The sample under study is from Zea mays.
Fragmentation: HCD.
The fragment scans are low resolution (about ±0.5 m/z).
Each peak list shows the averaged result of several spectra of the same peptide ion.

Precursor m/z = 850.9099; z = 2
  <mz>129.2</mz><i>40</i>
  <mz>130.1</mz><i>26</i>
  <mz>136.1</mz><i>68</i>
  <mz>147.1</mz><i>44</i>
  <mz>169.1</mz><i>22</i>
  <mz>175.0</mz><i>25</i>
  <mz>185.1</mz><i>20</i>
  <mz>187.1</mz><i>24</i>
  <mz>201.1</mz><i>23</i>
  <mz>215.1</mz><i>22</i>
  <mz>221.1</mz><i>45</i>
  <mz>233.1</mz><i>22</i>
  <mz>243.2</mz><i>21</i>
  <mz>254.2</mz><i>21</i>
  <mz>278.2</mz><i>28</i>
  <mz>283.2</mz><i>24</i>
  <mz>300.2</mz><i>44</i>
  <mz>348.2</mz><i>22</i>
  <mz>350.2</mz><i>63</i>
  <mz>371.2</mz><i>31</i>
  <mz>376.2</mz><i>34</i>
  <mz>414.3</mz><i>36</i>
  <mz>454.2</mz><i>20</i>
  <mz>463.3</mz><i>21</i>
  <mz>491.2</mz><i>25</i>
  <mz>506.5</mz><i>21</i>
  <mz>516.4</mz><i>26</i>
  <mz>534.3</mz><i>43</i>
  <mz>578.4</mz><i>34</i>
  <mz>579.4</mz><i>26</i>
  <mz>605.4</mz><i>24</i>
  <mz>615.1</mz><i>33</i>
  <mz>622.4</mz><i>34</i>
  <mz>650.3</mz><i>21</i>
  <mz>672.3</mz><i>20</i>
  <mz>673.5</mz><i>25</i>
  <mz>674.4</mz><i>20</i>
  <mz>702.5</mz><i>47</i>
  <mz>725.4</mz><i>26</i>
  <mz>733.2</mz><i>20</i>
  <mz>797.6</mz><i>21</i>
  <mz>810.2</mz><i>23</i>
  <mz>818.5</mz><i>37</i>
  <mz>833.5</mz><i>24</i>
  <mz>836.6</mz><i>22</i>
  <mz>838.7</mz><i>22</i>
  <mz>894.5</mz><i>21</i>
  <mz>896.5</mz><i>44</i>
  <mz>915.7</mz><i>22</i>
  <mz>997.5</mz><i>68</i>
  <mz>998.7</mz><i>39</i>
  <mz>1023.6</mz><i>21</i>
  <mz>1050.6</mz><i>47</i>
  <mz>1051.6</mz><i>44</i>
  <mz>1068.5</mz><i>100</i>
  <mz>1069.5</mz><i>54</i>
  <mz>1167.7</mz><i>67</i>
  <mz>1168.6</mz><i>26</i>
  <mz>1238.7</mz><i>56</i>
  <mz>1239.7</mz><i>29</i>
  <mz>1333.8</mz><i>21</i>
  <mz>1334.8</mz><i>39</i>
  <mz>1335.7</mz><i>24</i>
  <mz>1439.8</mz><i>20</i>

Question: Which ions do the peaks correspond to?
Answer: 129.2 -> y1-H2O; 147.1 -> y1; 221.1 -> b2; 350.2 -> b3; 376.2 -> y3; 463.3 -> b4; 491.2 -> y4; 516.4 -> b5-H2O; 534.3 -> b5; 578.4 -> y5; 605.4 -> a6; 725.4 -> y6; 896.5 -> y8; 997.5 -> y9; 998.7 -> y9 M+1; 1068.5 -> y10; 1069.5 -> y10 M+1; 1167.7 -> y11; 1168.6 -> y11 M+1; 1238.7 -> y12; 1239.7 -> y12 M+1; 1333.8 -> y13-H2O

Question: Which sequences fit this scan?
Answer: YGELAVATGNFSDTQK
Probability correct: 99%

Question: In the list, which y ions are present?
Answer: y1, y3, y4, y5, y6, y8, y9, y10, y11 and y12.

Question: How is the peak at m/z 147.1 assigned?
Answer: The peak at m/z 147.1 belongs to y1, i.e. the last residue (K), charge 1+.

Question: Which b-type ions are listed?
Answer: b2, b3, b4 and b5.

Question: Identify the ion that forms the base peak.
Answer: The peak at m/z 1068.5 comes from y10, that is, the last 10 residues (ATGNFSDTQK), charge 1+.